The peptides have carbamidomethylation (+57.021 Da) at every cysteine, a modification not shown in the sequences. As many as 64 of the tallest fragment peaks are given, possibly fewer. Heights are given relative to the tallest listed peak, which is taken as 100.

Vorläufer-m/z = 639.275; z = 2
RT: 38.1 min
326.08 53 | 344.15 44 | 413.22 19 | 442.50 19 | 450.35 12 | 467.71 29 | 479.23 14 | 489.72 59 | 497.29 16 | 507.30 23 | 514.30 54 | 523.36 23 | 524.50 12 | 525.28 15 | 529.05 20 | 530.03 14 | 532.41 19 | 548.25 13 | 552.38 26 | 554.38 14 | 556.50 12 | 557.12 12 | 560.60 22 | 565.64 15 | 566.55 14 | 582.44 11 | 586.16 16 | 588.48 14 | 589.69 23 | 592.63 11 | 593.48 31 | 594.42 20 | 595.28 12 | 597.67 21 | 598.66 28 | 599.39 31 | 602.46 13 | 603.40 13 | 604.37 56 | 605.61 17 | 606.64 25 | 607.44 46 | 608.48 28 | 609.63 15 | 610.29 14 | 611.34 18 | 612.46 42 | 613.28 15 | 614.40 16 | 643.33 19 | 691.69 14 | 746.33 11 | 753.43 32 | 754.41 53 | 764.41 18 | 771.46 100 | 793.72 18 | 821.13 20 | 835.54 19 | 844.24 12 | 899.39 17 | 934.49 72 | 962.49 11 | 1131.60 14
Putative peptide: (+27.99)-EWYQETHEK (very likely)
Mods: formylation on the N-terminus
Theoretical neutral mass: 1276.5360 Da
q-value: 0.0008
Measured neutral mass: 1276.535 Da
Order not shown by the fragments: E1-W2, H7-E8
Peak labels:
y6: 771.46
y7: 934.49
y4: 514.30
b2-18: 326.08
y6-17: 754.41
b2: 344.15
b3: 507.30
y3: 413.22
y5: 643.33
b5: 764.41
y4-17: 497.29
a3: 479.23
b8: 1131.60
b5-18: 746.33

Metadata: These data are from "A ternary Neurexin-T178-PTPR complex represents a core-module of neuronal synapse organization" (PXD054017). The study covers Mus musculus and Rattus norvegicus. Experimental condition: material: brain membrane fraction; treatment: affinity purification with anti-GBRG2; method: Orbitrap Elite, CID top10. The digesting enzyme was trypsin. Peptide fragmentation: CID. Fragment tolerance: 0.5 m/z.